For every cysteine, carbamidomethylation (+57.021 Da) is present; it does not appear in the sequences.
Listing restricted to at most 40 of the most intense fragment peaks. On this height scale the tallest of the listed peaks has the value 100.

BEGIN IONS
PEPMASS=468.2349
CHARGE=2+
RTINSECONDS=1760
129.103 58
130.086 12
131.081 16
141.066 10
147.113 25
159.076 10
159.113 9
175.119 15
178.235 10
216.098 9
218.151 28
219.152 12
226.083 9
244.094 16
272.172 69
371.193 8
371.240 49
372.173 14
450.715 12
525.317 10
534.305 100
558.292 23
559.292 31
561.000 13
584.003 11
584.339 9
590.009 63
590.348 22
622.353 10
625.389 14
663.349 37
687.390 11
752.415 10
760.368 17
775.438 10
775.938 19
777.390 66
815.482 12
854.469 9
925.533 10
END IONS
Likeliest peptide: GTNEYVPR
Probability correct: 0.99
Mods: none
Molecular formula: C40H62N12O14
From protein: Protocadherin Fat 4 (Fat4, Q2PZL6)
Position in protein: 3292-3299
Organism: Mus musculus
Neutral mass: 934.455 Da
Residues whose order the peaks leave open: G1-T2
Explained peaks: 175.119 (y1); 272.172 (y2); 371.240 (y3); 534.305 (y4); 663.349 (y5); 777.390 (y6); 159.076 (b2); 760.368 (y6-NH3); 141.066 (b2-H2O); 131.081 (a2); 216.098 (internal-TN); 226.083 (internal-NE-H2O); 244.094 (internal-NE)

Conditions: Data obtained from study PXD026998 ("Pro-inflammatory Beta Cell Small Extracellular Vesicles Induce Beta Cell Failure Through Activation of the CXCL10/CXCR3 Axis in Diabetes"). The sample originates from Mus musculus. Sample conditions: strain: MIN6; material: small extracellular vesicles from beta cells; treatment: pro-inflammatory cytokines. Digestion protease: trypsin. Setup: Orbitrap Fusion Lumos, HCD.